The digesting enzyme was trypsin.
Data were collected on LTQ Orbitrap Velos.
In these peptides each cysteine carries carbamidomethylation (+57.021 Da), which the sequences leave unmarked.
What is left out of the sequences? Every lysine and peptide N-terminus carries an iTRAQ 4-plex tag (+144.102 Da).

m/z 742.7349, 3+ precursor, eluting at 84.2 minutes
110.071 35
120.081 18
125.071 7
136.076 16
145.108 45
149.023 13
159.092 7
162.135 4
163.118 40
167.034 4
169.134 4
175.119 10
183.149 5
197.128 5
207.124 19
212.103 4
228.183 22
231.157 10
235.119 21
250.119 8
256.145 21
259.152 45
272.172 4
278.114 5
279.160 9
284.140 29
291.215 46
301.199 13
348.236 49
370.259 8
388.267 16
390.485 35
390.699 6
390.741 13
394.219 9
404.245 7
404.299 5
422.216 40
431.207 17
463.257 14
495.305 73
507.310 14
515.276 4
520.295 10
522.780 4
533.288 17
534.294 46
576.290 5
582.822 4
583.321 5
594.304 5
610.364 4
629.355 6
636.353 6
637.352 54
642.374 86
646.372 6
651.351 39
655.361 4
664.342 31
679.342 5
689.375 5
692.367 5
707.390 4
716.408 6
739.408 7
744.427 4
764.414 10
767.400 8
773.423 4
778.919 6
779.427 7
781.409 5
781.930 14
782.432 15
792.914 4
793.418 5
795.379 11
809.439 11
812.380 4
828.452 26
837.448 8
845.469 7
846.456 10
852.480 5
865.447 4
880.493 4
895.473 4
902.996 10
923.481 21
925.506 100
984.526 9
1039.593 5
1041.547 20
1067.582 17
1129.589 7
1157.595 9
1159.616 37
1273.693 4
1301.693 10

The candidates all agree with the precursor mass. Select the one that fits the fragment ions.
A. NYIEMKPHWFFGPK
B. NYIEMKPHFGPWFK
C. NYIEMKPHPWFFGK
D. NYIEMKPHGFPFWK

C, NYIEMKPHPWFFGK. Count of matched b and y ions: 19 for A, 18 for B, 23 for C and 18 for D.

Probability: 99%
Annotated peaks: 110.071 [immonium H]; 120.081 [immonium F]; 136.076 [immonium Y]; 145.108 [intact tag]; 159.092 [immonium W]; 207.124 [internal PH-CO]; 231.157 [a(1)]; 235.119 [internal PH]; 256.145 [internal PW-CO]; 259.152 [b(1)]; 284.140 [internal PW]; 291.215 [y(1)]; 348.236 [y(2)]; 370.259 [internal KP]; 394.219 [a(2)]; 404.245 [internal MK]; 422.216 [b(2)]; 431.207 [internal PWF]; 463.257 [y(6)^2]; 495.305 [y(3)]; 507.310 [a(3)]; 515.276 [internal EMK-H2O]; 533.288 [internal EMK]; 534.294 [b(6)^2]; 582.822 [b(7)^2]; 583.321 [b(7)^2 M+1]; 642.374 [y(4)]; 646.372 [internal IEMK]; 651.351 [b(8)^2]; 664.342 [b(4)]; 716.408 [y(9)^2]; 773.423 [y(10)-NH3^2]; 781.930 [y(10)^2]; 782.432 [y(10)^2 M+1]; 792.914 [b(10)^2]; 793.418 [b(10)^2 M+1]; 795.379 [b(5)]; 828.452 [y(5)]; 837.448 [y(11)-H2O^2]; 846.456 [y(11)^2]; 902.996 [y(12)^2]; 925.506 [y(6)]; 984.526 [y(13)^2]; 1067.582 [b(6)]; 1159.616 [y(8)]; 1273.693 [a(8)]; 1301.693 [b(8)]